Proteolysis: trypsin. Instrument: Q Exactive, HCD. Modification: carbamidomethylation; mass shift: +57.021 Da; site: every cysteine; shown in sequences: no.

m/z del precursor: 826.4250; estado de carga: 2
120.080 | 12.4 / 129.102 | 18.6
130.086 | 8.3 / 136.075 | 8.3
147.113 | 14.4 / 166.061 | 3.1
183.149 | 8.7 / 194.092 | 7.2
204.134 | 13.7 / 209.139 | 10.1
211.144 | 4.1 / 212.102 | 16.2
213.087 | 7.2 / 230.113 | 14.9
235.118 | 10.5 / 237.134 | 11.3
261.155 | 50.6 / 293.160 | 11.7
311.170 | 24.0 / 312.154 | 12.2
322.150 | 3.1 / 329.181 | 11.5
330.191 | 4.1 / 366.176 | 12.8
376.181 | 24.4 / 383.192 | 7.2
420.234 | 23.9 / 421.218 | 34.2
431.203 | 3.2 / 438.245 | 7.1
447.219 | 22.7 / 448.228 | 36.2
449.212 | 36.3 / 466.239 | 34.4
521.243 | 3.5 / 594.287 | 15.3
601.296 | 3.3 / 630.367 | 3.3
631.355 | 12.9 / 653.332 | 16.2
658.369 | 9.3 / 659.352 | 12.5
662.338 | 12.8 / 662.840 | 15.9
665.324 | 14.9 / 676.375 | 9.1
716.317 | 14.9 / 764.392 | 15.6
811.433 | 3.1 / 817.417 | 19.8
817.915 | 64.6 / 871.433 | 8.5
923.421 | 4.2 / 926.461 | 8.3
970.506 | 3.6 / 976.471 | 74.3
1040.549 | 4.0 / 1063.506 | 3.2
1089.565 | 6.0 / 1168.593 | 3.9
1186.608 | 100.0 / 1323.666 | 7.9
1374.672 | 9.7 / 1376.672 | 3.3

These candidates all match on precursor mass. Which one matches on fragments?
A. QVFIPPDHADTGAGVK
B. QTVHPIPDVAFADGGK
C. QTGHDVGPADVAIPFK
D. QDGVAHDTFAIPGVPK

The answer is QTVHPIPDVAFADGGK, option B. b and y ion matches: 1 for A, 16 for B, 2 for C and 2 for D.

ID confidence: 0.99
Annotated peaks: 120.080 immonium F, 129.102 y1-18, 130.086 y1-17, 147.113 y1, 183.149 internal PI-28, 204.134 y2, 209.139 internal VH-28, 211.144 internal PI, 212.102 b2-18, 213.087 b2-17, 230.113 b2, 235.118 internal HP, 237.134 internal VH, 261.155 y3, 311.170 b3-18, 312.154 b3-17, 329.181 b3, 376.181 y4, 383.192 internal PDVA, 431.203 y9-18^2, 438.245 a4, 447.219 y5, 448.228 b4-18, 449.212 b4-17, 466.239 b4, 594.287 y6, 601.296 internal PDVAFA, 653.332 y13-18^2, 658.369 b6-18, 659.352 b6-17, 662.338 y13^2, 662.840 y13^2+i, 665.324 y7, 676.375 b6, 764.392 y8, 817.417 precursor-18^2, 817.915 precursor-17^2, 871.433 b8-17, 970.506 b9-17, 976.471 y10, 1040.549 b10-18, 1168.593 y12-18, 1186.608 y12, 1323.666 y13, 1374.672 b13-17